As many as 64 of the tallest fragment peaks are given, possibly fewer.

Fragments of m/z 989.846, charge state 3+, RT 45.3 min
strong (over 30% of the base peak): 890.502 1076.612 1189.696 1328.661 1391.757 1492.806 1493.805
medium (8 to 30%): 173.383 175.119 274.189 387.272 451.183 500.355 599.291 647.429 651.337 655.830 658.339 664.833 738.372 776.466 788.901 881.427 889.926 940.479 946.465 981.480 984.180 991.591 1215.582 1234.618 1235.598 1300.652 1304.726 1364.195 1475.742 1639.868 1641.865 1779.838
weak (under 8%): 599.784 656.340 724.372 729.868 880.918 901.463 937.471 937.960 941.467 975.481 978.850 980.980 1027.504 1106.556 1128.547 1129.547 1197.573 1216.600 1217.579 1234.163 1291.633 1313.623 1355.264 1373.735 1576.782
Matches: {"LQEMRPGQSTSLFTSDLSVNEFLLVR": "99%"}
PTMs: none; Molecular formula: C130H211N35O42S; Backbone bonds with an ion: 18 of 25; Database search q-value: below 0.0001; Source protein: Heavy metal-binding domain-containing protein (FEAC_28580, A0A0D8FQK1); Protein positions: 21-46; Measured neutral mass: 2966.516 Da; Order taken from the database: L1-R5, P6-Q8, S18-V19
Annotated peaks:
- y1, 175.119
- y2, 274.189
- y3, 387.272
- int FTSD, 451.183
- y4, 500.355
- b11-H2O++, 599.291
- b11-NH3++, 599.784
- y5, 647.429
- b12-H2O++, 655.830
- b5, 658.339
- b12++, 664.833
- b13-NH3++, 729.868
- b13++, 738.372
- y6, 776.466
- b14++, 788.901
- b16-H2O++, 880.918
- b16-H2O++ 13C, 881.427
- b16++, 889.926
- y7, 890.502
- b17-H2O++, 937.471
- b17-NH3++, 937.960
- b8, 940.479
- b17++, 946.465
- b18-H2O++, 980.980
- b18-NH3++, 981.480
- parent-NH3+++, 984.180
- b9, 1027.504
- y9, 1076.612
- b10, 1128.547
- b10 13C, 1129.547
- y10, 1189.696
- b11-H2O, 1197.573
- b11, 1215.582
- y11, 1304.726
- b12, 1328.661
- y12-H2O, 1373.735
- y12, 1391.757
- b13, 1475.742
- y13, 1492.806
- y13 13C, 1493.805
- b14, 1576.782
- y14, 1639.868

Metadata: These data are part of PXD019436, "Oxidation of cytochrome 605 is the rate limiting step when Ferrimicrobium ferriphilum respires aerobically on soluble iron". Organism of origin: Ferrimicrobium acidiphilum DSM 19497. Conditions of this sample: strain: DSM 19497; material: cells. The protease here was trypsin. Fragment spectra were generated by HCD and measured on Orbitrap Fusion.